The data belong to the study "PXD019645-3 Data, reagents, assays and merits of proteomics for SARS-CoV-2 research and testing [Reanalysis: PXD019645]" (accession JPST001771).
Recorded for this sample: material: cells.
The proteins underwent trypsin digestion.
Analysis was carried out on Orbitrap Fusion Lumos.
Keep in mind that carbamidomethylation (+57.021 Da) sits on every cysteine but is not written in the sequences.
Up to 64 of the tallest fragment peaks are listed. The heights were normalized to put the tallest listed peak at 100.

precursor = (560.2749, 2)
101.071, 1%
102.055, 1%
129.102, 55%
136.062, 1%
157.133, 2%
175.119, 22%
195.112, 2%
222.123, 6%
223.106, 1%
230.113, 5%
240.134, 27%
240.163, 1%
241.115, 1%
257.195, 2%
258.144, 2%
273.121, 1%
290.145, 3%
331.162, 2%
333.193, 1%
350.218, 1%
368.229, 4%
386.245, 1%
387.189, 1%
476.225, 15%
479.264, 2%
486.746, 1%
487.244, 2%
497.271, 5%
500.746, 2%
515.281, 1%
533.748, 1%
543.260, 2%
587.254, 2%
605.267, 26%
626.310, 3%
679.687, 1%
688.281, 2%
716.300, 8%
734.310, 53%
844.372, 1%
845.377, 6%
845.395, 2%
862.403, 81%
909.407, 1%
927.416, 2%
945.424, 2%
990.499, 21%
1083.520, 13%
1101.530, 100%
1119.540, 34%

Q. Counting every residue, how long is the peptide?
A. 8 residues long.

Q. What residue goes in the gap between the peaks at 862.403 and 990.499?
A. A residue mass of 128.095, that of lysine (K), matches the observed gap of 128.096.

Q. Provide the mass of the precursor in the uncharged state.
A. It is 1118.535 Da, since (m/z − 1.00728) × 2 gives that value.

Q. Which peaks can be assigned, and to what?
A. 175.12: y1 +R | 290.15: y2 +D | 476.23: y3 +W | 605.27: y4 +E | 734.31: y5 +E | 862.40: y6 +K | 990.50: y7 +K | 258.14: b2 +EK | 515.28: b4 +KE | 945.42: b7 +EWD | 273.12: y2-17 | 587.25: y4-18 | 716.30: y5-18 | 845.38: y6-17 | 486.75: y7-18^2 | 487.24: y7-17^2 | 240.13: b2-18 | 241.12: b2-17 | 368.23: b3-18 | 497.27: b4-18 | 626.31: b5-18 | 927.42: b7-18 | 102.06: a1 | 1119.54: prec | 257.20: internal KK | 387.19: internal KEE

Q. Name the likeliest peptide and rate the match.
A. EKKEEWDR [99%]

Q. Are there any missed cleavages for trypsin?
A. The missed-cleavage count is 2, with no cut after K2 and K3.